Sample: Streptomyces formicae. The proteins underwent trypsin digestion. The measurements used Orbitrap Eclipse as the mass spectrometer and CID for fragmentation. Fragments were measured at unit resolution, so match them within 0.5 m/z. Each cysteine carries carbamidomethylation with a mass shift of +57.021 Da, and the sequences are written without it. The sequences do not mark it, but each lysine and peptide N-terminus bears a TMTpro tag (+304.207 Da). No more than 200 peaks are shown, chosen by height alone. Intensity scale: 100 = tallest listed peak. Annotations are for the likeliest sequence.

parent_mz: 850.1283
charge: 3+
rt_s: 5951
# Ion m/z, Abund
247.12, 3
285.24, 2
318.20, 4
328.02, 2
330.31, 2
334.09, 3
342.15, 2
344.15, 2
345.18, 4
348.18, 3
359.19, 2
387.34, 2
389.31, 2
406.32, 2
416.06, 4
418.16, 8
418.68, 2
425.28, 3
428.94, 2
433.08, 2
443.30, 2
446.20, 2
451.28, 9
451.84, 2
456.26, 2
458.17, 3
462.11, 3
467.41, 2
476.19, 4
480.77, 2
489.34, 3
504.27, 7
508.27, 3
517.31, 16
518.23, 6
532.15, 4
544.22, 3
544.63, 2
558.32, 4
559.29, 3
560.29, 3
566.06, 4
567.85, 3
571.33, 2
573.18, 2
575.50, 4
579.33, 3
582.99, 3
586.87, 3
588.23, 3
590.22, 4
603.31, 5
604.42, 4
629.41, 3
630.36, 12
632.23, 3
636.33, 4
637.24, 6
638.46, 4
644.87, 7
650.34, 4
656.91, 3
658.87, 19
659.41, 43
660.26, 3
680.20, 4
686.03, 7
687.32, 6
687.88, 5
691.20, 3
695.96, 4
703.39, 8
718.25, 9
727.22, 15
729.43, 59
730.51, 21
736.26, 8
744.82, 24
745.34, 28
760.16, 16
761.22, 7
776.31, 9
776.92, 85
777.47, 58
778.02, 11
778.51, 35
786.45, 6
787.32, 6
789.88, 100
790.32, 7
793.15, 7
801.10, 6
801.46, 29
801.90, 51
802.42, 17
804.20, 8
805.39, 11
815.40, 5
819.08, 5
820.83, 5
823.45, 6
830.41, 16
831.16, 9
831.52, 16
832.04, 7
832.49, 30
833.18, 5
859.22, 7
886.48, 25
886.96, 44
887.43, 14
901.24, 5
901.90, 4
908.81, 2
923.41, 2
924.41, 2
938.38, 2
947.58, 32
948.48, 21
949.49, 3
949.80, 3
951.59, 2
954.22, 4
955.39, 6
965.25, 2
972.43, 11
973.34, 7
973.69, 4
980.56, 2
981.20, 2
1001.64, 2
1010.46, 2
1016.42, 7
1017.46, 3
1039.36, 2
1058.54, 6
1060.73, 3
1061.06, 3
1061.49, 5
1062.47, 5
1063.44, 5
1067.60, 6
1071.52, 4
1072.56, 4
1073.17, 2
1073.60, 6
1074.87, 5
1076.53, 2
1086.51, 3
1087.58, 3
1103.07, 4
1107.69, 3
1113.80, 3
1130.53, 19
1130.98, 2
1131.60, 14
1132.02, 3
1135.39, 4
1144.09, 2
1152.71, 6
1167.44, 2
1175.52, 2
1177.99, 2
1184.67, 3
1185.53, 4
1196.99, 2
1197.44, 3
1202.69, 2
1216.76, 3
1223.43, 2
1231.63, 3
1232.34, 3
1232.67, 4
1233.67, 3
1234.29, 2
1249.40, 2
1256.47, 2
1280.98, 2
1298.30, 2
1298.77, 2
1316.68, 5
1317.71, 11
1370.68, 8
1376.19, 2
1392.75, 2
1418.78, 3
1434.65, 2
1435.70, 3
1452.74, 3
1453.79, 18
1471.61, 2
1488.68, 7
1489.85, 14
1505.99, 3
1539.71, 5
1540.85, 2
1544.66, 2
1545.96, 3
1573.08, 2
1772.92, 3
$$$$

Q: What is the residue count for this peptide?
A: 22 residues.

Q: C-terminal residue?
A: Arginine (R).

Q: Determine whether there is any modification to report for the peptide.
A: No reportable modification.

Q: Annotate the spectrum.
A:
345.18  y3
418.16  b1
451.28  b6++
489.34  a2
517.31  b2
518.23  b2 isotope
630.36  b3
658.87  b10++
729.43  b4
730.51  b4 isotope
745.34  b12++
777.47  y7
786.45  b5
801.90  b13++
830.41  y8-H2O
886.96  b15++
947.58  y9
948.48  y9 isotope
1073.60  b8
1130.53  b9
1232.67  y12
1233.67  y12 isotope
1316.68  b10
1418.78  y13
1488.68  b12

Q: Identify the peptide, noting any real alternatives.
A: IVLVGDDGGWGDLVAPTYAVAR (prob. 0.99)